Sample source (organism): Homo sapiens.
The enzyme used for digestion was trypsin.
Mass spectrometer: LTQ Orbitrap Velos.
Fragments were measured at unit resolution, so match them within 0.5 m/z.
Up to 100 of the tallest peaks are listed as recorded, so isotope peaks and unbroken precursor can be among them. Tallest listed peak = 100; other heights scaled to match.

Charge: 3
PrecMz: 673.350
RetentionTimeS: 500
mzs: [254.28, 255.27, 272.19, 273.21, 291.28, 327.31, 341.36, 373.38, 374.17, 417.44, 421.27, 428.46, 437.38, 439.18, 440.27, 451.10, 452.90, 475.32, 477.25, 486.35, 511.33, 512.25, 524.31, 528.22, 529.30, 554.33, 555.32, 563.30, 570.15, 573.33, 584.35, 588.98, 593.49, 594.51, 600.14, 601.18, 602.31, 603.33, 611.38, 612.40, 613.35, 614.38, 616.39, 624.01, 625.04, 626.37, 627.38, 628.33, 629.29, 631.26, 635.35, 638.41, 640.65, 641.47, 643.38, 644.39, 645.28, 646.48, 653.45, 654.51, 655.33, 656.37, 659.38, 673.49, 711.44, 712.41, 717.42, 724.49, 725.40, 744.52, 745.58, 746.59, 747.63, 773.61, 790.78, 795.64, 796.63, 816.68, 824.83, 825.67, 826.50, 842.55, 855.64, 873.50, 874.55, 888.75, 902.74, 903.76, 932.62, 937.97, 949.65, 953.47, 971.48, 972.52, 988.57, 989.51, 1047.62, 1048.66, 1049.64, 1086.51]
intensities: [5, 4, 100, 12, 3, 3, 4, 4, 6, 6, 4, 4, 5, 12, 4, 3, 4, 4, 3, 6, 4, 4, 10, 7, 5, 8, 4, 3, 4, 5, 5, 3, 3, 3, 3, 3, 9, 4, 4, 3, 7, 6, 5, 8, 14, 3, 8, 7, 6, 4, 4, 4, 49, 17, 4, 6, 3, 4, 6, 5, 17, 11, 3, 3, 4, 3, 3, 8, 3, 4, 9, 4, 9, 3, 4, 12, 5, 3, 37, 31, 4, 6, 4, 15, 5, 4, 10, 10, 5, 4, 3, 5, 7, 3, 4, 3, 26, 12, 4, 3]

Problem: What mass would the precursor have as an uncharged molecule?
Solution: Neutral mass: 2017.028 Da; formula: (m/z − 1.00728) × 3.

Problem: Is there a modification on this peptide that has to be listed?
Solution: Yes. Mods: an iTRAQ 4-plex tag on the N-terminus, an iTRAQ 4-plex tag on K1, an iTRAQ 4-plex tag on K10 and phosphorylation on S11.

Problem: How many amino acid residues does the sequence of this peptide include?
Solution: The peptide is 13 residues long.

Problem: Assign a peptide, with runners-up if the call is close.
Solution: [iTRAQ4plex]-K[iTRAQ4plex]HGLAHDEMK[iTRAQ4plex]S[Phospho]PR, 99%

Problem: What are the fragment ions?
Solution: y2 272.19; y3 439.18; y4 711.44; y6 971.48; y7 1086.51; b2 554.33; b3 611.38; b4 724.49; b5 795.64; b6 932.62; b7 1047.62; b7^2 524.31; y4-H3PO4 613.35; y5-H3PO4 744.52; y7-H3PO4 988.57; y10-H3PO4^2 655.33; b11-H3PO4^2 824.83; y6-H3PO4 or b12-H3PO4^2 873.50; precursor-H3PO4^3 640.65; y3 13C 440.27; b4 13C 725.40; b5 13C 796.63; y6 13C 972.52; y7-H3PO4 13C 989.51; b7 13C 1048.66

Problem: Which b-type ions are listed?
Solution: b2, b3, b4, b5, b6 and b7.

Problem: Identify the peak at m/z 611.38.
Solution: The signal at m/z 611.38 corresponds to b3, namely the first 3 residues (KHG), charge 1+.

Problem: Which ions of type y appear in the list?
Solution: y2, y3, y4, y6 and y7.

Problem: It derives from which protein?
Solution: Thyroid hormone receptor-associated protein 3 (THRAP3, Q9Y2W1), residues 688 to 700.